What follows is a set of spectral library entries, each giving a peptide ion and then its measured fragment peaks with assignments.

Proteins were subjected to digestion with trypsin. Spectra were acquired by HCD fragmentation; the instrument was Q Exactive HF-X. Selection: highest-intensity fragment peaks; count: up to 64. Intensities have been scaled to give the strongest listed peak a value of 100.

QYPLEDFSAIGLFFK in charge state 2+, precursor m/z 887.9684
120.083 20 imm F
129.104 8 y(1)-H2O
136.078 12 imm Y
147.115 15 y(1)
157.136 13 int(AI-CO)
183.152 43 int(PL-CO)
185.131 49 int(AI)
199.183 6
202.089 6
211.147 31 int(PL)
219.116 9
228.138 16
233.132 7 int(YP-CO)
246.127 35
247.110 53
253.194 8
261.127 11 int(YP)
264.138 100 a(2)
274.122 33 b(2)-H2O
275.107 5 b(2)-NH3
292.133 30 b(2)
294.185 21 y(2)
298.217 77
300.930 5
304.134 9
322.144 8
340.191 31 int(PLE)
360.196 7
372.160 24 b(3)-NH3
389.186 6 b(3)
441.256 24 y(3)
455.219 35 int(PLED)
485.246 6 b(4)-NH3
554.343 6 y(4)
574.296 5
602.290 10 int(PLEDF)
611.363 37 y(5)
682.368 5
724.450 16 y(6)
729.320 5 b(6)-NH3
733.400 7 y(13)-H2O^2+
742.407 50 y(13)^2+
756.424 5
760.360 6
795.489 13 y(7)
823.937 5 y(14)^2+
873.446 5
878.964 25 precursor-H2O^2+
882.519 24 y(8)
930.474 5
1003.538 6
1004.540 8
1029.590 24 y(9)
1043.550 5
1103.613 8
1105.598 5
1139.602 9
1144.617 34 y(10)
1240.659 5
1273.663 39 y(11)
1362.729 15
1363.732 47
1386.750 13 y(12)
1483.804 67 y(13)
ID confidence: 0.99

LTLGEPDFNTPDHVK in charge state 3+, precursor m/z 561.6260
102.057 4 imm E
120.083 13 imm F
125.109 4
136.078 80
136.089 3
142.125 14
143.120 33
147.115 6 y(1)
152.109 6
159.079 3
169.136 5
171.115 24
175.121 6
185.093 3
187.074 6
187.147 39 a(2)
197.132 11 b(2)-H2O
207.116 15
213.090 13
215.142 22 b(2)
217.140 3
232.144 3
235.111 27
246.185 4 y(2)
272.164 5 int(TLG)
289.160 8 y(5)-H2O^2+
300.159 6 int(LGE)
300.955 3
310.218 4 b(3)-H2O
316.166 5
333.193 7
334.181 42
350.152 4 int(PDH)
359.205 3
360.156 4
377.224 7
383.244 7 y(3)
391.204 6
401.207 3 int(TLGE)
405.219 24
446.278 21
449.221 4 int(PDHV)
459.263 3
474.201 3 int(PDFN)
476.297 4
496.282 3 b(5)-H2O
552.305 5
576.286 11 y(10)-H2O^2+
576.781 10 y(10)-NH3^2+
585.292 33 y(10)^2+
595.328 23 y(5)
618.329 100
640.809 3 y(11)-H2O^2+
696.377 9 y(6)
717.399 63
734.869 3 y(13)^2+
788.437 45
792.414 4 y(7)-H2O
793.405 3
810.420 8 y(7)
951.502 24
957.490 8 y(8)
1072.526 5 y(9)
1169.577 15 y(10)
ID confidence: 0.99

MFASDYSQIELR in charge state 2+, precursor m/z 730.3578
104.055 10 imm M
111.276 4
120.083 7 imm F
125.835 4
136.078 4 imm Y
157.136 4
169.136 5
175.121 17 y(1)
185.168 5
186.126 11
206.102 8
214.122 100
217.140 12
245.136 6
246.093 3
246.160 8
247.078 5
251.125 45 a(2)
252.136 7
279.120 22 b(2)
288.208 6 y(2)
299.212 28
300.947 5
313.191 3
317.168 9
327.207 36
329.149 6
345.164 15
346.147 7
350.158 8 b(3)
360.164 17
365.223 7
374.219 15
382.253 6
428.219 5
430.255 8
431.243 3
442.178 4
458.249 6
459.238 5
460.191 3
503.264 16 y(8)-H2O^2+
530.331 3 y(4)
555.264 4
559.258 5
573.279 7
574.301 18
627.324 4
671.317 5
672.339 7
688.347 58
745.433 13 y(6)
787.416 83
798.382 4
886.486 41
908.496 11 y(7)
984.490 4
1001.514 89
1023.524 8 y(8)
1110.560 21 y(9)
1132.556 92
1181.595 25 y(10)
1245.642 12
1328.649 3
ID confidence: 0.99

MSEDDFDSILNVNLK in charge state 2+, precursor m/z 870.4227
102.057 12 imm E
104.055 30 imm M
120.083 21 imm F
129.104 21 y(1)-H2O
133.088 12
136.078 64
143.120 13
147.115 27 y(1)
181.100 30
185.132 11
186.090 13
191.087 19 a(2)
199.184 11
201.072 19 b(2)-H2O
217.085 15
219.083 20 b(2)
228.137 11
260.200 15 y(2)
269.096 21
275.107 13
276.140 18
292.133 100
304.133 59
330.116 22 b(3)-H2O
332.128 15
334.133 11
374.245 43 y(3)
405.217 13
447.141 16 int(SEDD)
463.156 11 b(4)
473.316 18 y(4)
496.287 22
503.265 22
514.234 11
532.248 15
578.181 13 b(5)
587.361 39 y(5)
595.356 13
596.360 19
700.446 47 y(6)
724.422 11
813.533 17 y(7)
830.502 12
831.507 19
865.459 12
900.565 31 y(8)
944.592 13
947.456 28
1015.594 42 y(9)
1045.645 14
1046.644 14
1094.524 31
1162.666 22 y(10)
1192.631 11
1222.620 15
1261.738 11
1277.684 14 y(11)
1322.641 19
1347.773 21
1348.766 31
1392.720 14 y(12)
1435.728 14
1446.837 11
1447.836 26
ID confidence: 0.99

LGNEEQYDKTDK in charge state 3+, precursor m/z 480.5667
101.073 8 imm Q
102.057 12 imm E
104.055 13
120.083 20
129.104 34 y(1)-H2O
130.089 23 y(1)-NH3
136.077 32 imm Y
143.120 20 a(2)
147.115 34 y(1)
155.047 11
155.083 9
171.115 24 b(2)
172.074 19 int(GN)
185.058 7
197.107 10
202.085 8
218.282 12
241.085 9 int(EE-H2O)
244.097 17 int(NE)
253.170 19
259.096 8 int(EE)
262.146 16 y(2)
269.130 8
270.196 20
279.974 17
284.092 14
300.946 15
301.118 17 int(GNE)
303.183 19
351.181 7
363.193 20 y(3)
414.216 14
419.139 12
419.198 8
432.227 34
440.713 12 y(7)-NH3^2+
446.259 9
464.269 8
473.260 9
488.271 28
491.292 23 y(4)
504.744 12 y(8)-H2O^2+
513.752 8 y(8)^2+
530.277 18
563.268 14
569.266 22 y(9)-H2O^2+
571.292 15
578.269 20 y(9)^2+
583.263 9
606.319 17 y(5)
617.800 15
635.293 22 y(10)^2+
642.346 22
646.280 11
654.800 8 y(11)-H2O^2+
655.290 29 y(11)-NH3^2+
663.803 100 y(11)^2+
663.920 9
672.339 16
684.319 9
769.390 32 y(6)
880.420 12 y(7)-NH3
897.446 13 y(7)
1026.486 21 y(8)
ID confidence: 0.99

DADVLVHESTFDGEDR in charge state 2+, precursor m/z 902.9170
100.278 6
100.321 8
100.376 6
110.073 10 imm H
132.496 4
175.121 21 y(1)
187.074 6 b(2)
213.163 5 int(VL)
216.101 11
237.138 5 int(VH)
244.168 8
267.113 6 int(HE)
290.150 15 y(2)
300.928 9
302.103 54 b(3)
315.208 5
326.176 7
328.189 8 int(DVL)
350.223 4 int(LVH)
366.181 4 int(VHE)
373.177 20 a(4)
397.216 7
398.217 8
401.172 65 b(4)
415.188 5
469.238 5
476.216 51 y(4)
486.263 10 a(5)
496.247 4 b(5)-H2O
514.258 61 b(5)
591.246 6 y(5)
596.755 46 y(10)^2+
613.331 22 b(6)
631.376 4
640.369 6
641.380 13
642.381 15
645.833 7
646.289 21 y(11)^2+
658.372 9
659.377 14
689.392 6
702.833 21 y(12)^2+
738.318 7 y(6)
750.389 16 b(7)
752.368 22 y(13)^2+
809.879 6 y(14)^2+
839.365 8 y(7)
845.399 10 y(15)^2+
845.915 5
852.439 7
854.442 9
879.433 18 b(8)
893.911 13 precursor-H2O^2+
926.396 38 y(8)
1037.419 5
1055.441 45 y(9)
1160.631 5
1192.502 100 y(10)
1291.574 39 y(11)
1329.610 13 b(12)
1375.727 4
1404.659 15 y(12)
1630.689 4
ID confidence: 0.99